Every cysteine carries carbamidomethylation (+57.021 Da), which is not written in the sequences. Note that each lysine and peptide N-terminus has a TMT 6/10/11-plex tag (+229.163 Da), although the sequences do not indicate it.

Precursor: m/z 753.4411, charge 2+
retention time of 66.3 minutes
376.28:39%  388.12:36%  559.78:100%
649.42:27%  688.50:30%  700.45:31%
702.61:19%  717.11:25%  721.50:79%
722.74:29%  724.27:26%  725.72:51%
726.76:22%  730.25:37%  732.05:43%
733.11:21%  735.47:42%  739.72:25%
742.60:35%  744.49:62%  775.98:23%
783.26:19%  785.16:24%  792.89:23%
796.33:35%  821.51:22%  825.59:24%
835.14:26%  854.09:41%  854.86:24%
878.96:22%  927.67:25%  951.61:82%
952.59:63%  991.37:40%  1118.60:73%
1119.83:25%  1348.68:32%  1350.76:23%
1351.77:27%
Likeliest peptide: GTPPQFSSVK - 0.90
Monoisotopic mass: 1504.8655 Da | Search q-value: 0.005 | Source protein: Protocadherin Fat 1 (FAT1, Q14517) | Organism: Homo sapiens | Observed mass: 1504.868 Da | Residues whose order the peaks leave open: G1-T2, P3-Q5, S7-V9
Assignments: y8 2+ = 559.78 | y8 = 1118.60 | prec-H2O 2+ = 744.49 | y1 = 376.28 | b2 = 388.12 | y5 = 796.33 | y4 = 649.42

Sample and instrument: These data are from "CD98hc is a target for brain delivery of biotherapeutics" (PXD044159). The specimen is from Homo sapiens. Brain capillaries lysed in DDM buffer, sonicated, reduced/alkylated, TCA-precipitated, LysC/trypsin digested, TMT 10-plex labelled, pooled, high-pH reversed-phase fractionated into 8 fractions; LC-MS2/MS3 on Orbitrap Fusion. Proteins were subjected to digestion with trypsin. The peptide ions were fragmented by CID; the mass spectrometer was Orbitrap Fusion. Low-resolution MS/MS; allow 0.5 m/z on fragment masses.